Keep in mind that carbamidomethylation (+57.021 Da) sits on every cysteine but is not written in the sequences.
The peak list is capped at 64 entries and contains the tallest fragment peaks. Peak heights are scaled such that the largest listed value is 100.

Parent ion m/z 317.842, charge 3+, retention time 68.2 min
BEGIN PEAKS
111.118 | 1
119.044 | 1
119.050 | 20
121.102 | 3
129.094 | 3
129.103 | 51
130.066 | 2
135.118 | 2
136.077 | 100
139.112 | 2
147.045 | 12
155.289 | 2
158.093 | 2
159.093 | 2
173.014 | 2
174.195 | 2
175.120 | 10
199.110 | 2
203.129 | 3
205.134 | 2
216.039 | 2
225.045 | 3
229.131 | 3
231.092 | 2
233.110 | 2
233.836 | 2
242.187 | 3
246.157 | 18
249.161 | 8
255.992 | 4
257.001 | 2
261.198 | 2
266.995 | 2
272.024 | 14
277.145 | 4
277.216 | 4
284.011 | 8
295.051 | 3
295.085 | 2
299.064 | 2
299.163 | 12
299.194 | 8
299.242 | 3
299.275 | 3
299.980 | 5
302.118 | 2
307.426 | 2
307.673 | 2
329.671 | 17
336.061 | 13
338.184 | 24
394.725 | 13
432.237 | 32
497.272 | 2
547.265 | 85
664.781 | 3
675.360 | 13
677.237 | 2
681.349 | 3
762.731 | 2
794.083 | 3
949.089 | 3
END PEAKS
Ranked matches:
1) YLKDWAR: 99%
Elemental formula: C45H66N12O11
Bond coverage: 6 of 6
Protein: LYR motif-containing protein 2 (LYRM2, Q9NU23)
Residues: 44-50
Protein's organism: Homo sapiens
Measured neutral mass: 950.504 Da
Order not shown by the fragments: none
Peak labels:
Imm-Y	136.077
y1-NH3	158.093
Imm-W	159.093
y1	175.120
b3²⁺	203.129
y2-NH3	229.131
LK internal	242.187
y2	246.157
a2	249.161
y5-NH3²⁺	329.671
y5²⁺	338.184
y6²⁺	394.725
y3	432.237
y4	547.265
y5	675.360

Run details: Material from Homo sapiens was analysed. The peptides result from digestion with trypsin. The fragments were produced by HCD.